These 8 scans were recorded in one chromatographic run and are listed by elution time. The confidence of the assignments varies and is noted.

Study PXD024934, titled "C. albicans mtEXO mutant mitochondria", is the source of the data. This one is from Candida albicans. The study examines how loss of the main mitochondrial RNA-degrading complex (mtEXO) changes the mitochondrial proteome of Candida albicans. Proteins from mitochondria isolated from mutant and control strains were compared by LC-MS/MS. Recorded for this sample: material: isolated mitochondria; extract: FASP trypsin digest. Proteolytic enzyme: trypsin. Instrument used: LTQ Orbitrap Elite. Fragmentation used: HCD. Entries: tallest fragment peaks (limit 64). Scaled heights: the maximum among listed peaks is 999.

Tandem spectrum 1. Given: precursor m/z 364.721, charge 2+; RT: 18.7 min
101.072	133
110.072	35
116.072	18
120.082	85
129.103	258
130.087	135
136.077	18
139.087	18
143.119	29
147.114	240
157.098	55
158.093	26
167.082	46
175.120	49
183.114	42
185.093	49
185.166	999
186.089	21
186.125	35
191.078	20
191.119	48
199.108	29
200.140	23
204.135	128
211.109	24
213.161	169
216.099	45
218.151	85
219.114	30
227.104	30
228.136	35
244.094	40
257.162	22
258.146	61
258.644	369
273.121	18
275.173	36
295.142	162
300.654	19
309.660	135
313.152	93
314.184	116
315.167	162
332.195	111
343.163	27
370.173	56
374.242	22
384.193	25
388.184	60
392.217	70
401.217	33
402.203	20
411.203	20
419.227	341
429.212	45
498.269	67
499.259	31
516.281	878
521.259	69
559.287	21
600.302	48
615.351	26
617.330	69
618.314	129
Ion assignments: y1 = 147.114 | y2 = 204.135 | y3 = 332.195 | y4 = 419.227 | y5 = 516.281 | y5^2 = 258.644 | y6 = 615.351 | b2 = 213.161 | y1-H2O = 129.103 | y1-NH3 = 130.087 | y2-H2O = 186.125 | y3-H2O = 314.184 | y3-NH3 = 315.167 | y4-H2O = 401.217 | y4-NH3 = 402.203 | y5-H2O = 498.269 | y5-NH3 = 499.259 | a2 = 185.166 | PS-CO internal = 157.098 | QG-CO internal = 158.093 | PS-H2O internal = 167.082 | PS internal = 185.093 | QG internal = 186.089 | SQ internal = 216.099 | SQG internal = 273.121 | PSQ-H2O internal = 295.142 | PSQ internal = 313.152 | PSQG internal = 370.173 | Q immonium = 101.072
First choice: IVPSQGK
Probability: 0.99
Bonds covered: 6 of 6; Protein: Nuo1p (NUO1, A0A1D8PU10); Protein's organism: Candida albicans

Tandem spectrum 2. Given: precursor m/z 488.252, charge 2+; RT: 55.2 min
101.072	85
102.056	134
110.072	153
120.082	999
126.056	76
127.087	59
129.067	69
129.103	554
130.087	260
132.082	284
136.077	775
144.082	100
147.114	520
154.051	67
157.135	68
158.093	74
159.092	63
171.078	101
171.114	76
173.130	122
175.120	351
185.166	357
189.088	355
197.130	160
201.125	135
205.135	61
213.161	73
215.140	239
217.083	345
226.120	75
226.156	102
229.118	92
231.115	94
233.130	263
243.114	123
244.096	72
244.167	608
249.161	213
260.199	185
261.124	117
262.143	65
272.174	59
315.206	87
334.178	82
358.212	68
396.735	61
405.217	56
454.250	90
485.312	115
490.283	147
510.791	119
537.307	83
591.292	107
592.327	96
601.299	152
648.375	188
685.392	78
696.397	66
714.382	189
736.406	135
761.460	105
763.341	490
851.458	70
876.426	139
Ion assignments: y1 = 175.120 | y4 = 591.292 | y6 = 763.341 | y7 = 876.426 | b2 = 213.161 | y1-NH3 = 158.093 | a2 = 185.166 | E immonium = 102.056 | W immonium = 159.092
First choice: VLGDETWR
Probability: 0.90
Bonds covered: 4 of 7; Protein: Threonine dehydratase (ILV1, Q59P56); Protein's organism: Candida albicans

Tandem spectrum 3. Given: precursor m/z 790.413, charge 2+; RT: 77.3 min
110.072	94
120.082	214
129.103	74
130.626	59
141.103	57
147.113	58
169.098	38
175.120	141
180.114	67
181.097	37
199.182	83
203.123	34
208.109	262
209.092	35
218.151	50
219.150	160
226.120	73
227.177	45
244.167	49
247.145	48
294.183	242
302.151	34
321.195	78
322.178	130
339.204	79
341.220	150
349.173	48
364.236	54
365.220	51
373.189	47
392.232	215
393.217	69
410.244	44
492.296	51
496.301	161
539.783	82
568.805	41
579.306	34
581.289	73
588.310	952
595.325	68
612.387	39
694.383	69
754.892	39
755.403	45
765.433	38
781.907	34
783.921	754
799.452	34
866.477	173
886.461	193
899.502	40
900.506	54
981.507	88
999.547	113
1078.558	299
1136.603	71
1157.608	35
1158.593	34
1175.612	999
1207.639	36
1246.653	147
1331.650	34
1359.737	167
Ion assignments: y1 = 175.120 | y4 = 496.301 | y8 = 886.461 | y9 = 999.547 | y10 = 1136.603 | y10^2 = 568.805 | y11 = 1207.639 | y14^2 = 754.892 | b2 = 169.098 | b3 = 226.120 | b4 = 373.189 | b6 = 581.289 | b3-H2O = 208.109 | a2 = 141.103 | precursor-NH3^2 = 781.907 | PGF internal = 302.151 | H immonium = 110.072 | F immonium = 120.082
First choice: APGFAHLGAFDHIAR
Probability: 0.99
Bonds covered: 9 of 14; Protein: Nuc2p (NUC2, Q5AH07); Protein's organism: Candida albicans

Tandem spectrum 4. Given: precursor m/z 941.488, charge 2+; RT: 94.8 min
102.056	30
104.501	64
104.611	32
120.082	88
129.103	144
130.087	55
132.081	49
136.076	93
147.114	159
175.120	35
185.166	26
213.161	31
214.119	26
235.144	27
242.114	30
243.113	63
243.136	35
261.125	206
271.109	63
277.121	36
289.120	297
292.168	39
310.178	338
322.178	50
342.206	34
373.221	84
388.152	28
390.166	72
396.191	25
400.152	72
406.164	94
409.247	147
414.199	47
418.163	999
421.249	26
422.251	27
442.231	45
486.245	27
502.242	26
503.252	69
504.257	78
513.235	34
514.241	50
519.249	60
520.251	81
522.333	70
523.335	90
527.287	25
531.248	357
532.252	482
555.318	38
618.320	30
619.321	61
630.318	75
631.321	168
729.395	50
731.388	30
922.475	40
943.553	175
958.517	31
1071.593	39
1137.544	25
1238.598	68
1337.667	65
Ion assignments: y1 = 147.114 | y10 = 1137.544 | y11 = 1238.598 | y12 = 1337.667 | y1-H2O = 129.103 | y1-NH3 = 130.087 | y9-NH3^2 = 503.252 | b5-H2O = 414.199 | b6-H2O = 527.287 | E immonium = 102.056 | F immonium = 120.082
First choice: ATGTTIVTDTGEFEQIAK
Probability: 0.60

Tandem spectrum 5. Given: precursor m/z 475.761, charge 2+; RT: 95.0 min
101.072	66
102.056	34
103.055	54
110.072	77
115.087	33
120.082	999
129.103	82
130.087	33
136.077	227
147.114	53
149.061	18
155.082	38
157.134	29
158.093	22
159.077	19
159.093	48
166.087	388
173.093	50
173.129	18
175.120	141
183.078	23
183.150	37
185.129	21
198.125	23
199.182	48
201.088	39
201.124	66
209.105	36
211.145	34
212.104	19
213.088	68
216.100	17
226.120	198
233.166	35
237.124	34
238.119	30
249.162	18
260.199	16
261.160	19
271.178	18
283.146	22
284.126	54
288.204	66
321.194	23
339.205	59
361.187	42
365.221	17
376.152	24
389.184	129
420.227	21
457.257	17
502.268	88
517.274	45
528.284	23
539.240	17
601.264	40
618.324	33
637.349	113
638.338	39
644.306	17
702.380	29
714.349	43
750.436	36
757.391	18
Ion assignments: y1 = 175.120 | y2 = 288.204 | y4 = 637.349 | y5 = 750.436 | b2 = 201.088 | y1-NH3 = 158.093 | y2-NH3 = 271.178 | y3-NH3 = 457.257 | b2-H2O = 183.078 | a1 = 102.056 | a2 = 173.093 | Y immonium = 136.077 | W immonium = 159.093
First choice: EALYWLR
Probability: 0.85
Bonds covered: 4 of 6; Protein: Probable endonuclease LCL3 (LCL3, Q5AKW3); Protein's organism: Candida albicans

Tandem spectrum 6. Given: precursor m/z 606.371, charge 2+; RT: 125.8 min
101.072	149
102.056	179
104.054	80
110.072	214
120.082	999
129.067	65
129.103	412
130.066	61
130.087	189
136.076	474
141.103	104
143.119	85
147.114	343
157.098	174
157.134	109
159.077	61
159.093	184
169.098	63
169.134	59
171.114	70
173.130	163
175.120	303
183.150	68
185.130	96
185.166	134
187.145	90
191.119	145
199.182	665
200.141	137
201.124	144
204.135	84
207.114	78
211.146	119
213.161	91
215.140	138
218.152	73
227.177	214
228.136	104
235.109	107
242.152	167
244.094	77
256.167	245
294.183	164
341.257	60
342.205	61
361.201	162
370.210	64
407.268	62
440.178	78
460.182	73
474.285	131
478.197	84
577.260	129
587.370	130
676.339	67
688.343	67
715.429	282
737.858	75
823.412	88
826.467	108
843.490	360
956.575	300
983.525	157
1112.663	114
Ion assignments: y1 = 175.120 | y2 = 361.201 | y3 = 474.285 | y4 = 587.370 | y5 = 715.429 | y6 = 843.490 | y7 = 956.575 | y9 = 1112.663 | b2 = 157.098 | b3 = 256.167 | y6-NH3 = 826.467 | a2 = 129.103 | LQQ internal = 370.210 | Q immonium = 101.072 | W immonium = 159.093
First choice: VGVLQQILWR
Probability: 0.99
Bonds covered: 9 of 9; Protein: V-type proton ATPase subunit a (VPH1, Q59R99); Protein's organism: Candida albicans

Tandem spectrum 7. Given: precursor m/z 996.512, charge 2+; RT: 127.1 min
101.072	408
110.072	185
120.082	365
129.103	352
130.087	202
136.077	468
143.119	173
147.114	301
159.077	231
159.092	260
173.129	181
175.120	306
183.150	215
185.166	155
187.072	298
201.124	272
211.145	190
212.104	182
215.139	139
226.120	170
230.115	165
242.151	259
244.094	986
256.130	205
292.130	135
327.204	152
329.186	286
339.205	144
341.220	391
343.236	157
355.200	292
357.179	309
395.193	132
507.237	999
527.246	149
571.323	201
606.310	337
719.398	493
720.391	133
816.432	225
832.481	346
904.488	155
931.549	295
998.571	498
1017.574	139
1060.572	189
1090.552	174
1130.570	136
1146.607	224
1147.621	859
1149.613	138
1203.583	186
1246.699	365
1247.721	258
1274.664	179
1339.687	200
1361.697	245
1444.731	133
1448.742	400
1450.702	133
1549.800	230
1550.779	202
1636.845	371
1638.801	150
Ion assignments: y1 = 147.114 | y3 = 343.236 | y6 = 571.323 | y9 = 904.488 | y10 = 1017.574 | y11 = 1146.607 | y12 = 1274.664 | b2 = 159.077 | y1-H2O = 129.103 | y1-NH3 = 130.087 | Q immonium = 101.072 | F immonium = 120.082
First choice: SASEETIQELFSVGGNPVK
Probability: 0.90
Bonds covered: 8 of 18; Protein: RRM domain-containing protein (CAALFM_C305880CA, A0A1D8PKD0); Protein's organism: Candida albicans

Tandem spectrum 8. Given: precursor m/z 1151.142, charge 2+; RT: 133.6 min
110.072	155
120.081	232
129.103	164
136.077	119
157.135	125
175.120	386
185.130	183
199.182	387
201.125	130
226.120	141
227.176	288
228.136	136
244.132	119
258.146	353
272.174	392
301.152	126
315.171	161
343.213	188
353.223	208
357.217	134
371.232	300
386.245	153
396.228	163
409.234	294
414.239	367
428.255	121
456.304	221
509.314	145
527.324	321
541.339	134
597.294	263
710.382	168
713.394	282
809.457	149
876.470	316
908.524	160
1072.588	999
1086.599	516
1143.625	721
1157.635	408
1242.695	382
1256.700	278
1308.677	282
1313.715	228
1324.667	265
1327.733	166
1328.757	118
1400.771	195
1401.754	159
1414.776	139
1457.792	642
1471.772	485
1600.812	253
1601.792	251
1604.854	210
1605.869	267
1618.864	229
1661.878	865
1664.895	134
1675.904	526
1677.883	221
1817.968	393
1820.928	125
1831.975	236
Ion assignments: y1 = 175.120 | y2 = 272.174 | y3 = 343.213 | y7 = 713.394 | y8 = 876.470 | y10 = 1072.588 | y11 = 1143.625 | y12 = 1242.695 | y14 = 1400.771 | y15 = 1457.792 | y16 = 1604.854 | y17 = 1661.878 | y19 = 1817.968 | b2 = 227.176 | b4 = 371.232 | b6 = 541.339 | b4-H2O = 353.223 | a2 = 199.182 | LA-CO internal = 157.135 | LA internal = 185.130 | IS internal = 201.125 | GIG internal = 228.136 | ISG internal = 258.146 | SGIG internal = 315.171 | F immonium = 120.081 | Y immonium = 136.077 | y16 iso1 = 1605.869
First choice: IISGIGVGFGSAVAPVYGAELAPR
Probability: 0.99
Bonds covered: 16 of 23; Protein: High-affinity glucose transporter 1 (HGT1, A0A1D8PCL1); Protein's organism: Candida albicans